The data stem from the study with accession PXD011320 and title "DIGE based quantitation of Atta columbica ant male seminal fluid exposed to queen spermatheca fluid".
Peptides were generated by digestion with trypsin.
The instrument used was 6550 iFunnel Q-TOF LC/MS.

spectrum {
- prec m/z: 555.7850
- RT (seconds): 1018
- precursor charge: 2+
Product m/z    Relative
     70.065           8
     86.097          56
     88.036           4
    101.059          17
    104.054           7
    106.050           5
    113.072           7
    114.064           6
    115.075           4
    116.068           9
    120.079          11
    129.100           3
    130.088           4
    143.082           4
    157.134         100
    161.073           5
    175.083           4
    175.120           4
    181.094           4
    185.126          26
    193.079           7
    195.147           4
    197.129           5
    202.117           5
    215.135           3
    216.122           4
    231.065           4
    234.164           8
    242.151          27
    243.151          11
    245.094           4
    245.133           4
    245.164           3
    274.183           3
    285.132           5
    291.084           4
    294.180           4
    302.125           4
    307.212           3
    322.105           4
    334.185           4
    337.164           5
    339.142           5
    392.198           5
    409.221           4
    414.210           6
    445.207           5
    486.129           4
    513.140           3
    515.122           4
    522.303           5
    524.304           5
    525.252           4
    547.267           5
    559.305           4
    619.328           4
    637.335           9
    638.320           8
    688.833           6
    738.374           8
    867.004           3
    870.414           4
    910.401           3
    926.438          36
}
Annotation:
175.12 y1
409.22 y3
522.30 y4
637.34 y5
738.37 y6
926.44 y8
185.13 b2
242.15 b3
392.20 y3-NH3
619.33 y5-H2O
157.13 a2
547.27 prec-NH3^2+
86.10 imm L/I
104.05 imm M
120.08 imm F
Sequence: ALGMTDLFSR (0.99)
PTMs: none
Theoretical neutral mass: 1109.5539 Da
Precursor mass error: +1.4 ppm
Bond coverage: 7 of 9
Termini: one end was not made by the enzyme
Order not shown by the fragments: A1-L2, F8-S9